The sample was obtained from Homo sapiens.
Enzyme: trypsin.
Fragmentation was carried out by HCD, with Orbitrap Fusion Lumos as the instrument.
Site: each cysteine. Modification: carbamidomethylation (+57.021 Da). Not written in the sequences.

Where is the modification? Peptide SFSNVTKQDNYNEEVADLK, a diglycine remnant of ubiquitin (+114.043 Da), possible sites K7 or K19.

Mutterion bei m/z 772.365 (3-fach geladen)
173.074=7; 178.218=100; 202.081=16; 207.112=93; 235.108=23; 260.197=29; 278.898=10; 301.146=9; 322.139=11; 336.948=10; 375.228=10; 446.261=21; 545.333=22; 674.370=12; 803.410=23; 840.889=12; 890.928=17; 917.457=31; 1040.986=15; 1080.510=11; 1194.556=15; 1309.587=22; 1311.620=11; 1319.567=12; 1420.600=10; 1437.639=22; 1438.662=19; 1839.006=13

The site is K7, and the peptide is written SFSNVTK[GG]QDNYNEEVADLK. Putting the modification on K7 matches y2 at 260.197, y7 at 803.410 and y11 at 1309.587; putting it on K19 does not.

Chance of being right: 0.99
Identified fragments:
260.197	y2 +LK
375.228	y3 +D
446.261	y4 +A
545.333	y5 +V
674.370	y6 +E
803.410	y7 +E
917.457	y8 +N
1080.510	y9 +Y
1194.556	y10 +N
1309.587	y11 +D
1437.639	y12 +Q
890.928	y14^2 +TK[GG]
1040.986	y17^2 +SNV
235.108	b2 +SF
322.139	b3 +S
1420.600	y12-NH3
207.112	a2
202.081	internal-SN